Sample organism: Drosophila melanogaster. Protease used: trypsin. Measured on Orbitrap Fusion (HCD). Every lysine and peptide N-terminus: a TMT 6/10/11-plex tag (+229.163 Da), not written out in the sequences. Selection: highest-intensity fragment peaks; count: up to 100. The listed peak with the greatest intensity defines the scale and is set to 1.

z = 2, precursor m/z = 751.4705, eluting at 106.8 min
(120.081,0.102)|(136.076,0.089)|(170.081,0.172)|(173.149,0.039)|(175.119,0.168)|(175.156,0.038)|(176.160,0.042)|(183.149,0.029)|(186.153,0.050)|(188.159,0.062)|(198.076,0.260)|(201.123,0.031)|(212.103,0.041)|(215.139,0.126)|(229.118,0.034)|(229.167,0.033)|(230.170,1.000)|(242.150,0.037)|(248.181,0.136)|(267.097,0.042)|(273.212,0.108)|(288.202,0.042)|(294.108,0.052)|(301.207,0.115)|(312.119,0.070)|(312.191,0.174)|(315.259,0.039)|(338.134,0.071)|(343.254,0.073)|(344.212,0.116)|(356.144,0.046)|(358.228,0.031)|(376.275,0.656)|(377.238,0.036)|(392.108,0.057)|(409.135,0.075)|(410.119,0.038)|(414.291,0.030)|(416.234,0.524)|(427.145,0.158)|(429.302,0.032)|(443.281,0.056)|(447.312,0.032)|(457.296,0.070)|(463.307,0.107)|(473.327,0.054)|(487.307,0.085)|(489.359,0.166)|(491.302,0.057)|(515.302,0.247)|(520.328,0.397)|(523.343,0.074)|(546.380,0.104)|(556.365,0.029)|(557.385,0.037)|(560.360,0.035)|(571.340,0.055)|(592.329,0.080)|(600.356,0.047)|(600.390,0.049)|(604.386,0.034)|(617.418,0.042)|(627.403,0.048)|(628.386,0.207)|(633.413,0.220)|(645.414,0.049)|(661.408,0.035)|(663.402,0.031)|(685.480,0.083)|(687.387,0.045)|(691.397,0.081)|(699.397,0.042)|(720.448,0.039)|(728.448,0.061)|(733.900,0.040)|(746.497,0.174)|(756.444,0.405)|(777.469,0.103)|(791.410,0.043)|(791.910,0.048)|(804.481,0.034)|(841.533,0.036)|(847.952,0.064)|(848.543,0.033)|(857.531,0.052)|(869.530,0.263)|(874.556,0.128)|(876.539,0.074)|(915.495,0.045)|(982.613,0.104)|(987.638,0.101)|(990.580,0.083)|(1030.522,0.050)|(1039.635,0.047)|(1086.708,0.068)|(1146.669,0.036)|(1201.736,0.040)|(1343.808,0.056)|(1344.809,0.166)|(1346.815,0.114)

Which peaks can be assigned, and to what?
{"376.275": "y1", "463.307": "y2", "520.328": "y3", "633.413": "y4", "746.497": "y5", "874.556": "y6", "987.638": "y7", "1086.708": "y8", "1201.736": "y9", "301.207": "b1", "416.234": "b2", "515.302": "b3", "628.386": "b4", "756.444": "b5", "869.530": "b6", "982.613": "b7", "1039.635": "b8", "857.531": "y6-NH3", "273.212": "a1", "487.307": "a3", "600.390": "a4", "728.448": "a5", "841.533": "a6", "230.170": "tag ion"}

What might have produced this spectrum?
ADVLQLIGSK (high)

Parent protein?
rRNA N(6)-adenosine-methyltransferase Mettl5 (Mettl5, Q8MSW4), residues 107 to 116.

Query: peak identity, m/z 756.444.
The ion observed at m/z 756.444 is b5. It represents the first 5 residues (ADVLQ), charge 1+.

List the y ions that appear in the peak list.
y1, y2, y3, y4, y5, y6, y7, y8 and y9.